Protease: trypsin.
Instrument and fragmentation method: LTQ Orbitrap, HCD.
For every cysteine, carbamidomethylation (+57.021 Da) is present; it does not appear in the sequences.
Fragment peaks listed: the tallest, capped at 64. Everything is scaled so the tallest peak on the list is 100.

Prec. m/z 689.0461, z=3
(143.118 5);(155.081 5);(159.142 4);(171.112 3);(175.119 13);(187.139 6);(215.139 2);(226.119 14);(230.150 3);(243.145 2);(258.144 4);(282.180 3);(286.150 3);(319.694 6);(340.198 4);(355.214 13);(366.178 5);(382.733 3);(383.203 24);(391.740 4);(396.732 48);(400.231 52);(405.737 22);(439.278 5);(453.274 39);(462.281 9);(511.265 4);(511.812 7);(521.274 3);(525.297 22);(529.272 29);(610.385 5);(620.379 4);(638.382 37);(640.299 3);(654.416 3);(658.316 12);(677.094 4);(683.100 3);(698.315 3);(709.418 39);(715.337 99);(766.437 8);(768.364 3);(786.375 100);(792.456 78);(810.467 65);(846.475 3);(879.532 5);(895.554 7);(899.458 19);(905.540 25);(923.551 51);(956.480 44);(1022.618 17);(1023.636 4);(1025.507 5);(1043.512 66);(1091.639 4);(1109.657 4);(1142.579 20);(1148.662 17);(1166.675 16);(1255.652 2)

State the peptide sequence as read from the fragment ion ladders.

Precursor m/z = 689.0461, charge = 3+, neutral mass = 2064.116 Da.

From a start of water plus a proton (19.018), the y ions read from the C-terminal end:
y1 175.119: +156.101 = R
y3 400.231: +225.112 = possibly P + Q
y4 529.272: +129.041 = E
y5 658.316: +129.044 = E
y6 715.337: +57.021 = G
y7 786.375: +71.038 = A
y8 899.458: +113.083 = L/I
y9 956.480: +57.022 = G
y10 1043.512: +87.032 = S
y11 1142.579: +99.067 = V
Last y ion to whole peptide (MH+): 922.54 = an unassigned stretch

Here is the b series, read from the N-terminus and starting from a proton (1.007):
b ion 187.139: +186.132 = an unassigned stretch
b ion 525.297: +338.158 = an unassigned stretch
b ion 638.382: +113.085 = L/I
b ion 709.418: +71.036 = A
b ion 810.467: +101.049 = T
b ion 923.551: +113.084 = L/I
b ion 1022.618: +99.067 = V
b ion 1109.657: +87.039 = S
b ion 1166.675: +57.018 = G

From these steps alone: <gap 186.132><gap 338.158>LATLVSGLAGEE<gap 225.112>R. Read L as L or I.

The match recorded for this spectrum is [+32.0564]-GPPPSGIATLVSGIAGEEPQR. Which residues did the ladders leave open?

186.132 Da is [+32.0564]-GP, whose residues add up to 186.131.
338.158 Da is PPSG, whose residues add up to 338.159.
225.112 Da is PQ, whose residues add up to 225.111.
The whole peptide comes to 2064.115 Da, against 2064.116 measured.

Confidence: 90%
Identified fragments:
ion	m/z
int. GI-CO	143.118
a2	159.142
int. GI	171.112
y1	175.119
b2	187.139
int. TL	215.139
int. PQ	226.119
int. SGI	258.144
y2-NH3	286.150
y3-NH3	383.203
y3	400.231
y4-H2O	511.265
b6	525.297
y4	529.272
a7	610.385
b7	638.382
y5	658.316
y6-NH3	698.315
b8	709.418
y6	715.337
y7-H2O	768.364
y7	786.375
b9-H2O	792.456
b9	810.467
a10	895.554
y8	899.458
b10-H2O	905.540
b10	923.551
y9	956.480
b11	1022.618
y10-H2O	1025.507
y10	1043.512
b12-H2O	1091.639
b12	1109.657
y11	1142.579
b13-H2O	1148.662
b13	1166.675